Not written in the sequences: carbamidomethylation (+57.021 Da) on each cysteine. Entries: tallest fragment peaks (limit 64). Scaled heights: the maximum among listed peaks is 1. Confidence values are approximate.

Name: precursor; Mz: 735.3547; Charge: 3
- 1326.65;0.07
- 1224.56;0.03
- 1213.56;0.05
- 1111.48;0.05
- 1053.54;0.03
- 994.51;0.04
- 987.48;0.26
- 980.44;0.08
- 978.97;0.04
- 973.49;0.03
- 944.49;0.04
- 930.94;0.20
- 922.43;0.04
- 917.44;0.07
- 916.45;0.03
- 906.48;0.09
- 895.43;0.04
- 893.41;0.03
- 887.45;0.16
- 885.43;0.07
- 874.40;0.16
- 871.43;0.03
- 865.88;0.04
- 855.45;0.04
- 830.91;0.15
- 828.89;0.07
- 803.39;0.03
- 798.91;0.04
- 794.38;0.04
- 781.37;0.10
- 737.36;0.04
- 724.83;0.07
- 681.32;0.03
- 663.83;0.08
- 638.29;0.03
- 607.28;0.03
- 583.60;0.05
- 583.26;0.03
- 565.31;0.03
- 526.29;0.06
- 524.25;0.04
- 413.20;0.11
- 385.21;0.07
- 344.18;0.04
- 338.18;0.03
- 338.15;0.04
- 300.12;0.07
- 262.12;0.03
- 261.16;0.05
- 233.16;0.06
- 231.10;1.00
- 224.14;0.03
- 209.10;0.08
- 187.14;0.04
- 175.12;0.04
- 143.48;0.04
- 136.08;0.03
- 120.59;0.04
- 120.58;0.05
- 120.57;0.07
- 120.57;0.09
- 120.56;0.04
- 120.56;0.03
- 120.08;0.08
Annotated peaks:
231.10: y2
344.18: y3
209.10: b2
338.15: b3
524.25: b5
638.29: b6
1213.56: b11
607.28: b11++
1326.65: b12
663.83: b12++
737.36: b13++
794.38: b14++
874.40: b15++
930.94: b16++
987.48: b17++
973.49: y8-H2O
865.88: b15-NH3++
922.43: b16-NH3++
978.97: b17-NH3++
233.16: internal IF-CO
261.16: internal IF
262.12: internal FN
120.08: imm F
Top hit: AHESVNKDFGQIFNCLLPD
Confidence: almost certain, 99%
PTMs: only the fixed ones | Precursor error: +2.5 ppm | Share of listed intensity explained: 52% | Bonds covered: 11 of 18 | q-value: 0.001 | Cleavage: one end was not made by the enzyme | Residues whose order the peaks leave open: A1-H2, S4-V5, K7-Q11, P18-D19

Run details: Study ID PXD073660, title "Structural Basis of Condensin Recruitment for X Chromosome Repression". The sample is from Caenorhabditis elegans. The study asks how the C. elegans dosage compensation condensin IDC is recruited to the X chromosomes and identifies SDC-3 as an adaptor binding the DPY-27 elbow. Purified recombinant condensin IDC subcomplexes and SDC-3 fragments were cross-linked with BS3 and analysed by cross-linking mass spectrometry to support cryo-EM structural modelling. Conditions of this sample: treatment: BS3 cross-linking; dose: 0.5 mM BS3; extract: in-gel trypsin digest of cross-linked bands. Enzyme: trypsin. The mass spectrometer was Orbitrap Ascend.